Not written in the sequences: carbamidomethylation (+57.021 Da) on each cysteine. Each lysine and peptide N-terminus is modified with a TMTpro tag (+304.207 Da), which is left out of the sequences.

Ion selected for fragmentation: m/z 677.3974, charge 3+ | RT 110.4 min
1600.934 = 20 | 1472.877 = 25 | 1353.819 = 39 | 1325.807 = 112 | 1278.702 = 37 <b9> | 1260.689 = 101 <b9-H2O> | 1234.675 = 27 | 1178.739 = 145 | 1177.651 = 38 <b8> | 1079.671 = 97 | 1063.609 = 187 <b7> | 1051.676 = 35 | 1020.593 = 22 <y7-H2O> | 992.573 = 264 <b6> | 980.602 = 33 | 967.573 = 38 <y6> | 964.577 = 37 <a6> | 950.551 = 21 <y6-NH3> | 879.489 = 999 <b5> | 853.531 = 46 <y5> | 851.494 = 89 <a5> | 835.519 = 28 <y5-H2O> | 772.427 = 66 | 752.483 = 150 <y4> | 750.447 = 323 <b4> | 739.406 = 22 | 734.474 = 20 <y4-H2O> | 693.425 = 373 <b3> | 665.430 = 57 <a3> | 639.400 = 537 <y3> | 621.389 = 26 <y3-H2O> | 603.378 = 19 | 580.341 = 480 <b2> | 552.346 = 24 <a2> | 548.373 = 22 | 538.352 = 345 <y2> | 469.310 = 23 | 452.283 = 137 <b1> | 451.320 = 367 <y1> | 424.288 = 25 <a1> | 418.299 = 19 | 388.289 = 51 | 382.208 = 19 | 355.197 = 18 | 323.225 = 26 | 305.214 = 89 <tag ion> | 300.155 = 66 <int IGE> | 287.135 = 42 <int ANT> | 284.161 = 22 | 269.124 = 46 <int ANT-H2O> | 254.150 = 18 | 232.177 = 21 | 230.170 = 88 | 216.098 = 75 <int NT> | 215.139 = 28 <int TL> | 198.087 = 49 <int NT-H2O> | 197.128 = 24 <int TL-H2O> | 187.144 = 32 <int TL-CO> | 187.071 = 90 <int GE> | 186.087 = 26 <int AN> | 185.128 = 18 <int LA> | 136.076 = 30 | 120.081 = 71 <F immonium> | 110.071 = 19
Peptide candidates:
  FQIGELANTLTSK: secure, 99%
Modifications: only the fixed ones
Error: -0.1 ppm
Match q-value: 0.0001
Source protein: Formin-binding protein 4 (Fnbp4, Q6ZQ03)
Residues: 536-548
Precursor neutral mass: 2029.170 Da

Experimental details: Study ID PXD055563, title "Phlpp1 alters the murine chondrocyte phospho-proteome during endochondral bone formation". Sample: Mus musculus. Cleavage enzyme: trypsin. Source instrument: Orbitrap Fusion Lumos.